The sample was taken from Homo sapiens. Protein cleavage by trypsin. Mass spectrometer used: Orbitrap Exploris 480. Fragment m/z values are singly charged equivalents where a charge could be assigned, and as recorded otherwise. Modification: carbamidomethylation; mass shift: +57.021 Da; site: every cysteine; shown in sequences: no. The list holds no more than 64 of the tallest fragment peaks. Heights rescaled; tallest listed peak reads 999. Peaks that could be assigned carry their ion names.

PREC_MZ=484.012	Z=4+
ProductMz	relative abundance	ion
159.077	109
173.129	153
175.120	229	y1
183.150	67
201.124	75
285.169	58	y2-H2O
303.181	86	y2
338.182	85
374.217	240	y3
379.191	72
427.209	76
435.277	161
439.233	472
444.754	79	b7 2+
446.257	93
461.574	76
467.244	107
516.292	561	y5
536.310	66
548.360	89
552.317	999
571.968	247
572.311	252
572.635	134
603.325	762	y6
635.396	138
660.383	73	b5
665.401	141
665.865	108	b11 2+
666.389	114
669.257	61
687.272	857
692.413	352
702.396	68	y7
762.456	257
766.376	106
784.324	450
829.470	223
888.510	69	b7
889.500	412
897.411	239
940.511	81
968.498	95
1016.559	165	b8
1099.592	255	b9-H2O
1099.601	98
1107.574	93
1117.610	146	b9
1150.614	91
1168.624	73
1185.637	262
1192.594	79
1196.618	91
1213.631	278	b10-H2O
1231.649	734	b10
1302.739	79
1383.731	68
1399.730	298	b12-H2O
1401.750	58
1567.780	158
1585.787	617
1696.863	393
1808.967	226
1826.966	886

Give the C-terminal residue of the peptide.
Arginine, symbol R.

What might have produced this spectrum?
1) KRN(+0.98)FILDQTNVSAAAQR: 0.85

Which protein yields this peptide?
Heterogeneous nuclear ribonucleoprotein U (HNRNPU, Q00839), residues 574 to 590.

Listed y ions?
y1, y2, y3, y5, y6 and y7.